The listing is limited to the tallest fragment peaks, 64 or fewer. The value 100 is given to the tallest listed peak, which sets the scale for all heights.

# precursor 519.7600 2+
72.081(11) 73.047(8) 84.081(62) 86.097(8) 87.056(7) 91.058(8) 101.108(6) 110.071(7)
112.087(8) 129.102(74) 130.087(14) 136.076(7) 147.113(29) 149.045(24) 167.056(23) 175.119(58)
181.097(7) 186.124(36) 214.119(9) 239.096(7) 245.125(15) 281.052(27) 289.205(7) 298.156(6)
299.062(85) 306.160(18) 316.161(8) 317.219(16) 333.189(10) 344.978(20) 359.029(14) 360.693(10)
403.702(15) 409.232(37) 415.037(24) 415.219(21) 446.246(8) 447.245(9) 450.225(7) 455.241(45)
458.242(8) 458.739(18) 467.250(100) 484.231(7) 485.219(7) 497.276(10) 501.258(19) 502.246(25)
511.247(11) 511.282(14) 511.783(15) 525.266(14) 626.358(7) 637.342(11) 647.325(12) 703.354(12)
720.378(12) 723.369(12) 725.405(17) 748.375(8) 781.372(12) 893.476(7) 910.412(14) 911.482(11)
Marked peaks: no assignments
Proposed sequence: no peptide assigned
Precursor neutral mass: 1037.505 Da

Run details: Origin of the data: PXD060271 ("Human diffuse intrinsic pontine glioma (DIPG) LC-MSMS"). Biological source: Homo sapiens. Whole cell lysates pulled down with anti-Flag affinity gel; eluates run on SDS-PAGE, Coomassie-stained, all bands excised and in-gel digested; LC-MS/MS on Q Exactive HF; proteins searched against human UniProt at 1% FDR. Conditions of this sample: material: cells; extract: anti-Flag immunoprecipitation. The proteins had been digested by trypsin. Mass spectrometer: Q Exactive HF. Fragmentation method: HCD.